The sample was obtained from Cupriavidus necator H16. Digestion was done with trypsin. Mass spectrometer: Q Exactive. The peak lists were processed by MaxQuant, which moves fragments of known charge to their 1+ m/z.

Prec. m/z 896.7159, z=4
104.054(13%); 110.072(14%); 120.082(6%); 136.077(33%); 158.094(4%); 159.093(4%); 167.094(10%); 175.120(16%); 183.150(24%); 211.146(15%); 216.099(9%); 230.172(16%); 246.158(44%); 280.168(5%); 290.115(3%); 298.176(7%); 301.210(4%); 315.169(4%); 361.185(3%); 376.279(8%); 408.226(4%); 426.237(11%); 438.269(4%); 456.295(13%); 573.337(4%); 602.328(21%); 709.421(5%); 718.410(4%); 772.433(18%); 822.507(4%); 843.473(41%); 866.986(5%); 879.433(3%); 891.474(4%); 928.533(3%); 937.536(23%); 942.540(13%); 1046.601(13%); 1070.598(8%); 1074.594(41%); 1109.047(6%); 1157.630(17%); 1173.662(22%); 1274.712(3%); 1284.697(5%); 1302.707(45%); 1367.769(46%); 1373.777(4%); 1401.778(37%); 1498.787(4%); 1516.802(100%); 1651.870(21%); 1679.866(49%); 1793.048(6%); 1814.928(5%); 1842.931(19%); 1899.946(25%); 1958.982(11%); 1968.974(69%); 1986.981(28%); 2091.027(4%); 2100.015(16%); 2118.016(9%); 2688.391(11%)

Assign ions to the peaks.
y1 at 175.12, y2 at 246.16, y3 at 361.19, y6 at 602.33, y8 at 772.43, y9 at 843.47, y10 at 942.54, y11 at 1070.60, y12 at 1157.63, y14 at 1367.77, b1 at 301.21, b2 at 438.27, b5 at 709.42, b6 at 822.51, b7 at 937.54, b8 at 1074.59, b9 at 1173.66, b10 at 1302.71, b11 at 1401.78, b12 at 1516.80, b13 at 1679.87, b14 at 1842.93, b15 at 1899.95, b16 at 1986.98, b17 at 2118.02, b18(2+) at 1109.05, y1-NH3 at 158.09, b10-H2O at 1284.70, b12-H2O at 1498.79, b16-H2O at 1968.97, b17-H2O at 2100.02, a8 at 1046.60, a10 at 1274.71, a11 at 1373.78, a13 at 1651.87, a14 at 1814.93, a16 at 1958.98, int. PI-CO at 183.15, int. PI at 211.15, int. SQ at 216.10, int. PIS-H2O at 280.17, int. PIS at 298.18, int. SQV at 315.17, int. PISQ at 426.24, immonium M at 104.05, immonium H at 110.07, immonium Y at 136.08, intact tag at 230.17

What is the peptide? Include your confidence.
[+229.1629]-AHTGLLDHVQ[+0.9840]VDYYGSMVPISQVAAVGLADAR, near certain

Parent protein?
Ribosome-recycling factor (frr, Q0KA19), residues 33 to 64.

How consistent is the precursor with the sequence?
The computed m/z is 896.7159; the error is therefore 0.0 ppm.